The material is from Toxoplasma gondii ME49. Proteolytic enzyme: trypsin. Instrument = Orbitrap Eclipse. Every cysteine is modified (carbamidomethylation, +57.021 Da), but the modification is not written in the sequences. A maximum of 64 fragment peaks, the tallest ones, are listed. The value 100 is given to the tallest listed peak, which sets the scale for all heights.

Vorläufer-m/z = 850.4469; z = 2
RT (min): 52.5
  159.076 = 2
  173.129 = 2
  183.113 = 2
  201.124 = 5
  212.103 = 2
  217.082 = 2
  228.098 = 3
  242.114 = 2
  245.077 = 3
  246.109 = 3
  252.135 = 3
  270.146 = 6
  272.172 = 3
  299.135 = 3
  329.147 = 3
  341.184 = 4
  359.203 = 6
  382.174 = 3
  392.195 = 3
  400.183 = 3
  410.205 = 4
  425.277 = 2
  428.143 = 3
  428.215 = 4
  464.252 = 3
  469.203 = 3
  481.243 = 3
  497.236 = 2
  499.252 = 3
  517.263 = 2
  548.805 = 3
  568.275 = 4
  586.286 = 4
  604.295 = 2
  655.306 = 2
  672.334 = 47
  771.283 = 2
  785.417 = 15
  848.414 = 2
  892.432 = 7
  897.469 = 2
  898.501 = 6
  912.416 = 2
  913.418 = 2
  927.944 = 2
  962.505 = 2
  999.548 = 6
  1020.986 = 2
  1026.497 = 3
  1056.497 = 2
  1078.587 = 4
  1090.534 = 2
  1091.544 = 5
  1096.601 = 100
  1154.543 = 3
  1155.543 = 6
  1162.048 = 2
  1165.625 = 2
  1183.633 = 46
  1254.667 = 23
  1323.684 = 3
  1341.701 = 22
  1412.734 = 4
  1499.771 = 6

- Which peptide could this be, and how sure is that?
  VTSASASPTLLPSESPR (0.99)

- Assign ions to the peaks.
  272.172,y2
359.203,y3
672.334,y6
785.417,y7
898.501,y8
999.548,y9
1096.601,y10
548.805,y10 2+
1183.633,y11
1254.667,y12
1412.734,y14
1499.771,y15
201.124,b2
517.263,b6
604.295,b7
1341.701,b14
655.306,y6-NH3
1078.587,y10-H2O
1165.625,y11-H2O
183.113,b2-H2O
270.146,b3-H2O
341.184,b4-H2O
428.215,b5-H2O
499.252,b6-H2O
586.286,b7-H2O
897.469,b10-H2O
1323.684,b14-H2O
173.129,a2
159.076,int. SA
217.082,int. SE
228.098,int. SAS-H2O
246.109,int. SAS
425.277,int. PTLL